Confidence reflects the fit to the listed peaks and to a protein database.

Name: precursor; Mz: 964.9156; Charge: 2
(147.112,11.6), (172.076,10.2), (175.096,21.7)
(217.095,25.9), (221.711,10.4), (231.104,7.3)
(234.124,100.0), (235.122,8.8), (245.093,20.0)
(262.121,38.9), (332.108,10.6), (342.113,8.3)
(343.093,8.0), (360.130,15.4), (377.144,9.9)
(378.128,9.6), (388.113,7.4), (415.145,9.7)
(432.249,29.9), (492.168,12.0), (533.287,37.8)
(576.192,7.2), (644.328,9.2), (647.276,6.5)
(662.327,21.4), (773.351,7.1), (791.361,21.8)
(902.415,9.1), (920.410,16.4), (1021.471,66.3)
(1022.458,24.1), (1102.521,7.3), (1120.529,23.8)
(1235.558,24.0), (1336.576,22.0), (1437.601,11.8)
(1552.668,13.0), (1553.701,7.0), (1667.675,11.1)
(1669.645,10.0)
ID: NFDDTTDVTEEETGLDK
Chance of being right: 99%
Modified residues: none
Chemical formula: C79H121N19O37
Monoisotopic mass: 1927.8171 Da
Explained intensity: 71%
Cleavages seen: 13 of 16
From protein: ATP-dependent DNA helicase (pcrA, A0A0H2ZN88)
Order taken from the database: N1-F2, G14-L15
Assigned peaks: 234.12 [a_2], 1021.47 [y_9], 262.12 [b_2], 533.29 [y_5], 432.25 [y_4], 1235.56 [y_11], 1120.53 [y_10], 791.36 [y_7], 662.33 [y_6], 245.09 [b_2-17], 920.41 [y_8], 1552.67 [y_14], 492.17 [b_4], 147.11 [y_1], 1667.68 [b_15], 332.11 [int. DDT], 377.14 [b_3], 378.13 [int. FDD], 644.33 [y_6-18], 902.42 [y_8-18], 1102.52 [y_10-18], 576.19 [b_5-17], 773.35 [y_7-18]

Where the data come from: The study covers Streptococcus pneumoniae TIGR4 and Streptococcus pneumoniae D39. Filtered lysates separated on Superdex 75 SEC; fractions 4-5 concentrated (10 kDa cutoff), run on 12% SDS-PAGE, Coomassie-stained bands excised and trypsin-digested; LC-MS/MS on Q Exactive HF. Recorded for this sample: strain: TIGR4; genotype: wild type; material: cell lysate; extract: size-exclusion fractions 4-5, >10 kDa, SDS-PAGE band. enzyme=trypsin. Instrument | Q Exactive HF.